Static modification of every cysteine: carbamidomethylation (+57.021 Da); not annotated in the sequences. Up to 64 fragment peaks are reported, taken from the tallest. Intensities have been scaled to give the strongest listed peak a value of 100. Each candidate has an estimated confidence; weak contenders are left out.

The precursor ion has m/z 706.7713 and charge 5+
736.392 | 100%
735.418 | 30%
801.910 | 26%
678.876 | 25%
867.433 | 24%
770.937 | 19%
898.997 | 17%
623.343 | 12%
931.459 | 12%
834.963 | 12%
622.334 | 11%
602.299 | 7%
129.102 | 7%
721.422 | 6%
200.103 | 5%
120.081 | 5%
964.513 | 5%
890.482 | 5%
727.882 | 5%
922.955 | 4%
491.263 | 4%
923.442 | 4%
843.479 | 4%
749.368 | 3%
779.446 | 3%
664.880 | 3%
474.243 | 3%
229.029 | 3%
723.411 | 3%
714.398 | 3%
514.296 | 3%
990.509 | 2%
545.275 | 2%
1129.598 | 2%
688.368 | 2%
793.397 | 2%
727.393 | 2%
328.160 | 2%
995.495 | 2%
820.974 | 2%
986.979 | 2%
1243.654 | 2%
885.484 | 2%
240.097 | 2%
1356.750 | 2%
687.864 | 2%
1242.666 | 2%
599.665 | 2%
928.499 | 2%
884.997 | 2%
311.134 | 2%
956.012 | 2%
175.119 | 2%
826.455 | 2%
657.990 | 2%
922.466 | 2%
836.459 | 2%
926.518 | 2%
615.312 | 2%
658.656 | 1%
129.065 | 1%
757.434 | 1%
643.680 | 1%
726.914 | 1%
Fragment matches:
175.119 → y1 +R
474.243 → y4 +NAN
545.275 → y5 +A
602.299 → y6 +G
749.368 → y7 +F
990.509 → y10 +GAL
623.343 → y12²⁺ +VR
687.864 → y13²⁺ +E
736.392 → y14²⁺ +P
491.263 → y14³⁺
801.910 → y15²⁺ +M
867.433 → y16²⁺ +M
931.459 → y17²⁺ +Q
995.495 → y18²⁺ +Q
1243.654 → b11
622.334 → b11²⁺
1356.750 → b12 +L
678.876 → b12²⁺
735.418 → b13²⁺ +I
770.937 → b14²⁺ +A
514.296 → b14³⁺
834.963 → b15²⁺ +Q
898.997 → b16²⁺ +Q
599.665 → b16³⁺
964.513 → b17²⁺ +M
727.393 → y14-H2O²⁺
727.882 → y14-NH3²⁺
793.397 → y15-NH3²⁺
922.955 → y17-NH3²⁺
986.979 → y18-NH3²⁺
826.455 → b15-NH3²⁺
890.482 → b16-NH3²⁺
956.012 → b17-NH3²⁺
129.065 → internal-GA
200.103 → internal-AQ
328.160 → internal-AQQ
120.081 → imm F
688.368 → y13²⁺ M+1
Peptide: KVSNTLESRLDLIAQQMMPEVRGALFGANANR 99%
PTMs: none; Intensity explained: 85%; Cleavages seen: 16 of 31; Protein match: V-type proton ATPase subunit E 1 (ATP6V1E1, P36543); Location: 191-222; Species: Homo sapiens

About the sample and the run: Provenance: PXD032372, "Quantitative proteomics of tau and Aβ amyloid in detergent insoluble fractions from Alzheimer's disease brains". The specimen is from Homo sapiens. Recorded for this sample: material: frontal cortex; clinical group: Alzheimer's disease. The sample was digested using Lys-N. The mass spectrometer used was Orbitrap Eclipse, with HCD as the fragmentation method.